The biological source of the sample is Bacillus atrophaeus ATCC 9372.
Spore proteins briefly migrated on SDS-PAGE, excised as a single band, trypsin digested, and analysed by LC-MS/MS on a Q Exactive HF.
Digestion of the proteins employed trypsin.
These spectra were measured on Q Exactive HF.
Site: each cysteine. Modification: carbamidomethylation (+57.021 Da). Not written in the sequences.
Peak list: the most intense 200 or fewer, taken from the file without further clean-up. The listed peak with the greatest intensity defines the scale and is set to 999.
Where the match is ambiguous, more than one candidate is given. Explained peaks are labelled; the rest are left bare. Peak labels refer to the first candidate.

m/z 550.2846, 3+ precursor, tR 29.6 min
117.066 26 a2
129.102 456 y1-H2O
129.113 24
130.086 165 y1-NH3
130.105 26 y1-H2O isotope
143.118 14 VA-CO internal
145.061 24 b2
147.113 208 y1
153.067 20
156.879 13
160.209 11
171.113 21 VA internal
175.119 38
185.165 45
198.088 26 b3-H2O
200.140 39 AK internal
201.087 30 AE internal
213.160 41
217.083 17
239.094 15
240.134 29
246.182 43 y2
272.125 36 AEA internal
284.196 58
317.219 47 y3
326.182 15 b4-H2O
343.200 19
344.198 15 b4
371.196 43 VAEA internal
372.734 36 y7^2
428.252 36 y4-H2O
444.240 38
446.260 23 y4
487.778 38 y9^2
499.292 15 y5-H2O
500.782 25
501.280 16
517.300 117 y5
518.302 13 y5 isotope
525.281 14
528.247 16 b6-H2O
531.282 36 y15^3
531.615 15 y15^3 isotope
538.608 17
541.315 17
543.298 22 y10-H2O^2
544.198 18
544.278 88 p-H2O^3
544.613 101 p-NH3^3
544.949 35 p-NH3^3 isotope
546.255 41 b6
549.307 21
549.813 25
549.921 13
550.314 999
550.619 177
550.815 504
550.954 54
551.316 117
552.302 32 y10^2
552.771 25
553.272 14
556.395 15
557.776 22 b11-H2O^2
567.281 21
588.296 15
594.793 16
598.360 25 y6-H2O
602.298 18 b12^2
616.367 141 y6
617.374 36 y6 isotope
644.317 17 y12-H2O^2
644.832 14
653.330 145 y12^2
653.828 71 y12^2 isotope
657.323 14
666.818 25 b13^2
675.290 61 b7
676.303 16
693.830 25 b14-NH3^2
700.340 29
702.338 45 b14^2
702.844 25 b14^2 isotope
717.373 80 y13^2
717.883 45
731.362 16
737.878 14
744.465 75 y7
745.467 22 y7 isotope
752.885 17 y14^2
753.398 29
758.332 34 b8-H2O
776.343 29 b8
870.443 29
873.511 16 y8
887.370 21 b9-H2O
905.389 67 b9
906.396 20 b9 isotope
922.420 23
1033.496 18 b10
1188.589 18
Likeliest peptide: GSAKSDETEKVAEAVK
P(correct): 0.99
Calculated mass: 1647.8315 Da
Precursor mass error: +0.3 ppm
Intensity explained: 52%
Protein match: Phosphate acetyltransferase (eutD, A0ABM5M2B2)
Organism: Bacillus atrophaeus
Precursor neutral mass: 1647.832 Da
Residues whose order the peaks leave open: S5-D6